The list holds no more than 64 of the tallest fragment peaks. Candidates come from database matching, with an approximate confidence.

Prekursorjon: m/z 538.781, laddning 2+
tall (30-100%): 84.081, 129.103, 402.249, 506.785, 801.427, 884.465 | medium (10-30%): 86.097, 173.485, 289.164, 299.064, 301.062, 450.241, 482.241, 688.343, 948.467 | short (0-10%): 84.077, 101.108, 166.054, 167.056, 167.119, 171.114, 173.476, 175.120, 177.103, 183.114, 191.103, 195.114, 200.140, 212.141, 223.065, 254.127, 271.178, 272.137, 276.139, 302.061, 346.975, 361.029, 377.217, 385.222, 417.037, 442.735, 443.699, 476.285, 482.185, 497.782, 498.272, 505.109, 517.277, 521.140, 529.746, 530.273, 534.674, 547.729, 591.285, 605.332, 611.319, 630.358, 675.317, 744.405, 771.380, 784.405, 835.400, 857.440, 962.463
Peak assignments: 402.249 is y(3) +NRI, 517.277 is y(4) +D, 630.358 is y(5) +L, 744.405 is y(6) +N, 801.427 is y(7) +G, 948.467 is y(8) +M[Oxidation], 276.139 is b(2) +KM[Oxidation], 675.317 is b(6), 271.178 is y(2)-17, 385.222 is y(3)-17, 784.405 is y(7)-17, 884.465 is y(8)-64, 212.141 is b(2)-64, 272.137 is b(5)-17(2+), 611.319 is b(6)-64, 101.108 is a(1), 506.785 is precursor-64(2+), 530.273 is precursor-17(2+), 84.081 is immonium K-17, 86.097 is immonium L/I
Sequences that fit:
- KM[Oxidation]GNLDNRI	high, 99%
Formula: C43H77N15O15S
Monoisotopic mass: 1075.5444 Da
Order taken from the database: N7-I9

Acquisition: The sample under study is from Homo sapiens. Conditions of this sample: run type: fraction series; strain: SK-N-MC expressing HLA-A*02:01; material: cells; health: Ewing sarcoma; treatment: interferon gamma; dose: 100 IU/mL; time: 24 h; extract: HLA class I peptides (bb7.2 immunoprecipitation); fraction: 5. Keep in mind that nobody digested this sample with a protease before measuring it. Instrument used: Orbitrap Fusion. Fragmentation used: HCD.